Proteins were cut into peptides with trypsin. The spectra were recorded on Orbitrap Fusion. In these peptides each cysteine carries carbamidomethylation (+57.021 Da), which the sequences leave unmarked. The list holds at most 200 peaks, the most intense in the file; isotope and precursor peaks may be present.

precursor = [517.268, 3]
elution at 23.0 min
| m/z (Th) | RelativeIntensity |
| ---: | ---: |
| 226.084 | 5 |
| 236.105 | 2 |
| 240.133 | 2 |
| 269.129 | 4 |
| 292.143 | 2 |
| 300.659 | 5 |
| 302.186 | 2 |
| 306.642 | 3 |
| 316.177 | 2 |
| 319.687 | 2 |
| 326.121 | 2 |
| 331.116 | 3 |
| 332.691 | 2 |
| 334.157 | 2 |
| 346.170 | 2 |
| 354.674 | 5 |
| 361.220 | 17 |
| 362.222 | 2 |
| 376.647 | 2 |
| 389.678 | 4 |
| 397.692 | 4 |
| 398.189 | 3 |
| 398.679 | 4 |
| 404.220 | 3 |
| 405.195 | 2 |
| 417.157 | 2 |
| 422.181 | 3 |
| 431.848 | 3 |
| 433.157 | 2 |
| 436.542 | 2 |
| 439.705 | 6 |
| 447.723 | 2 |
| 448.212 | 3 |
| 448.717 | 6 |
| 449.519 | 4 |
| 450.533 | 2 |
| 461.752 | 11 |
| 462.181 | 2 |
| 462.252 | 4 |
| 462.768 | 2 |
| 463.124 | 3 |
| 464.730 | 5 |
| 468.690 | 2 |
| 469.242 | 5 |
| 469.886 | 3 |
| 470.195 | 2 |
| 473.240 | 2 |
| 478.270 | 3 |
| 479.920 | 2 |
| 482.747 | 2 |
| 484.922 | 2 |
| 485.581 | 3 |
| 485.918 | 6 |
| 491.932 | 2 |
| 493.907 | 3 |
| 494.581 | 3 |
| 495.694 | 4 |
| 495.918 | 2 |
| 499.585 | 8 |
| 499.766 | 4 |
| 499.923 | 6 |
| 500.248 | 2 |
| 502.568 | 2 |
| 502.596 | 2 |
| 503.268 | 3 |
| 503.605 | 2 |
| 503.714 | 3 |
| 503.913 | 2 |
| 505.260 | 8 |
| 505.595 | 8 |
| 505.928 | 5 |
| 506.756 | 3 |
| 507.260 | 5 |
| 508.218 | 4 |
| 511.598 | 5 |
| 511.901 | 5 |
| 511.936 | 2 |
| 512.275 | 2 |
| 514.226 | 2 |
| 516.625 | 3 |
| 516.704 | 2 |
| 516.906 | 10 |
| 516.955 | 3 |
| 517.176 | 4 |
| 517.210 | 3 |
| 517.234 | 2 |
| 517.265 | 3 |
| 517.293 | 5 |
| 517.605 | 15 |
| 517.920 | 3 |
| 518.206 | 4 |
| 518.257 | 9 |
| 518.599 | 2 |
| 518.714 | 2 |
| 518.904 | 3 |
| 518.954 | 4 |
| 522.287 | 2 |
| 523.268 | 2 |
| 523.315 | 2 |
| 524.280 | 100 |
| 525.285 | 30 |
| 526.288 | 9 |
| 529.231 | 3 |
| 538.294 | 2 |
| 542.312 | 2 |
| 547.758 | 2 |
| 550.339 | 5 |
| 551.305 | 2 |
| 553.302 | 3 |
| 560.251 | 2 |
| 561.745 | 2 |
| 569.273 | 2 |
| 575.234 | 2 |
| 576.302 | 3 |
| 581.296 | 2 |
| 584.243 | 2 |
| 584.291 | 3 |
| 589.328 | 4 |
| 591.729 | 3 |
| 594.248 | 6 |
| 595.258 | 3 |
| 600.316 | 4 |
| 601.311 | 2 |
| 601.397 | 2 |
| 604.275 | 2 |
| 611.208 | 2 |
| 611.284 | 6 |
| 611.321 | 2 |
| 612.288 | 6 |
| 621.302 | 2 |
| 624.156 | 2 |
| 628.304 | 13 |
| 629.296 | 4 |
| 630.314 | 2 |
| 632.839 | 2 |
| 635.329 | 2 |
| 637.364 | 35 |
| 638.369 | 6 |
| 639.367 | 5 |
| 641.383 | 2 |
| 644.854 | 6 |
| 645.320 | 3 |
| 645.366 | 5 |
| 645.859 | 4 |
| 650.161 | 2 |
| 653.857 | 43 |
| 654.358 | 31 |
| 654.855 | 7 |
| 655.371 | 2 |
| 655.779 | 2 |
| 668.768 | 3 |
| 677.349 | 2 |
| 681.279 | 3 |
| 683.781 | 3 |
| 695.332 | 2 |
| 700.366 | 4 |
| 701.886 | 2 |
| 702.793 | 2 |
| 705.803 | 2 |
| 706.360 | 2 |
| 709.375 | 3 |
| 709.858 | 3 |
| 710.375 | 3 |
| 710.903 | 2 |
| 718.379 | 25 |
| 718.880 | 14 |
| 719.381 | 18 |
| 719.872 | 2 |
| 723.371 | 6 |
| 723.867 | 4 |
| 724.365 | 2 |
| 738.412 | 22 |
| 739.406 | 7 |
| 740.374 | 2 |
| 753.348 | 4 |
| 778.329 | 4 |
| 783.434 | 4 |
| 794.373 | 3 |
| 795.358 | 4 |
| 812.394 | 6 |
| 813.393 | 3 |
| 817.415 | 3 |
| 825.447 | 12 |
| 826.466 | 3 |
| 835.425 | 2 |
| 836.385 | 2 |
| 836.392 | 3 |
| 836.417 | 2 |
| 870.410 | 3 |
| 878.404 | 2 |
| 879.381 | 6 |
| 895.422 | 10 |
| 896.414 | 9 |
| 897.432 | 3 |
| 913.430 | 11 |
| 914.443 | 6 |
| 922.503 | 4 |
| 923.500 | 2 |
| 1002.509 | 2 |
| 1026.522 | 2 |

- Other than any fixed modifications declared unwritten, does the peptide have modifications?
  Modifications to report: none.

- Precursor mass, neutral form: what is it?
  The m/z less the proton mass (1.00728), all multiplied by 3, is 1548.782 Da.

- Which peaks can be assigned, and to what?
  y3 at 361.220; y4 at 524.280; y5 at 637.364; y6 at 738.412; y7 at 825.447; y8 at 922.503; y8++ at 461.752; y10++ at 589.328; y11++ at 653.857; y12++ at 718.379; b4 at 529.231; b5 at 628.304; b7 at 812.394; b8 at 913.430; b9 at 1026.522; y4-NH3 at 507.260; y7-H2O++ at 404.220; y11-H2O++ at 644.854; y12-H2O++ at 709.375; y12-NH3++ at 709.858; b2-H2O at 226.084; b5-NH3 at 611.284; b6-NH3++ at 354.674; b7-H2O at 794.373; b7-NH3 at 795.358; b7-H2O++ at 397.692; b8-H2O at 895.422; b8-NH3 at 896.414; b8-H2O++ at 448.212; b8-NH3++ at 448.717; b9-NH3++ at 505.260; precursor-NH3+++ at 511.598; y3 isotope at 362.222; y8++ isotope at 462.252; precursor-NH3+++ isotope at 511.936; precursor-NH3+++ 2nd isotope at 512.275; y4 isotope at 525.285; y4 2nd isotope at 526.288; y5 isotope at 638.369; y5 2nd isotope at 639.367; y11++ isotope at 654.358; y11++ 2nd isotope at 654.855; y12++ isotope at 718.880; y12++ 2nd isotope at 719.381; b7 isotope at 813.393; y8 isotope at 923.500

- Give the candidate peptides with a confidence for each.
  #1 NEERVPSTLYSVR (99%)